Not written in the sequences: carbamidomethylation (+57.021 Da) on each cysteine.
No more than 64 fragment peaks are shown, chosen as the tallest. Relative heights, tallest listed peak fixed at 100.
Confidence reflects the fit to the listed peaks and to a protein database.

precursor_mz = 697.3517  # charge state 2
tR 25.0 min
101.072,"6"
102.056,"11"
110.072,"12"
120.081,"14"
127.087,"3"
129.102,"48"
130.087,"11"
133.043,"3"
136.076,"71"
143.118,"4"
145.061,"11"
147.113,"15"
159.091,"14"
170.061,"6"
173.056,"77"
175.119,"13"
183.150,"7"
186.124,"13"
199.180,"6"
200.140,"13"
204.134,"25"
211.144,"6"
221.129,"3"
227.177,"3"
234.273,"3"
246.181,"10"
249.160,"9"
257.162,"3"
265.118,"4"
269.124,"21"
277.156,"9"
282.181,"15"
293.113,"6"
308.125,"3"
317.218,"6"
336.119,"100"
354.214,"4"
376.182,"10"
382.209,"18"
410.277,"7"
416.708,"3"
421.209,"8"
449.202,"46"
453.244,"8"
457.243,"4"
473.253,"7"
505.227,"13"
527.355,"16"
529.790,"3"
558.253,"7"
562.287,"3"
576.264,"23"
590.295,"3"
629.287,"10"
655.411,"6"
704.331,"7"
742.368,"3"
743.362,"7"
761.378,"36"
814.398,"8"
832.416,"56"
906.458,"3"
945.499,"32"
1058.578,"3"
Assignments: 102.056 -> Imm-E | 129.102 -> y1-H2O | 130.087 -> y1-NH3 | 136.076 -> Imm-Y | 145.061 -> a1 | 147.113 -> y1 | 173.056 -> b1 | 186.124 -> y2-H2O | 199.180 -> int. LI-CO | 200.140 -> int. KA | 204.134 -> y2 | 227.177 -> int. LI | 249.160 -> int. YL-CO | 257.162 -> int. AGK | 277.156 -> int. YL | 308.125 -> a2 | 336.119 -> b2 | 376.182 -> y4 | 416.708 -> y9++ | 421.209 -> a3 | 449.202 -> b3 | 473.253 -> y10++ | 505.227 -> y5 | 529.790 -> y11++ | 558.253 -> y6-H2O | 562.287 -> b4 | 576.264 -> y6 | 743.362 -> y8-H2O | 761.378 -> y8 | 814.398 -> y9-H2O | 832.416 -> y9 | 945.499 -> y10 | 1058.578 -> y11
Peptide call: (carb)-EYLIAGKAEGDGK
Certainty: 99%
Runners-up: none found
Modified residues: carbamylation on the N-terminus; Chemical formula: C60H96N16O22; Theoretical neutral mass: 1392.6885 Da; Error: +0.2 ppm; Bond coverage: 10 of 12; Organism: Homo sapiens; Neutral mass: 1392.689 Da; Order not fixed by the main ion series: G6-K7, G10-D11

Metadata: Taxonomy: Homo sapiens. Pilot study comparing proteomics quantification strategies (label-free, tandem mass tag labelling and data-independent acquisition) on lung squamous cell carcinomas and adjacent lung tissues. This dataset is the label-free arm: four tumour and four adjacent non-tumour tissue samples, each split into 12 basic reversed-phase fractions and injected in duplicate. The peptides come from proteins digested with trypsin. Fragmentation = HCD.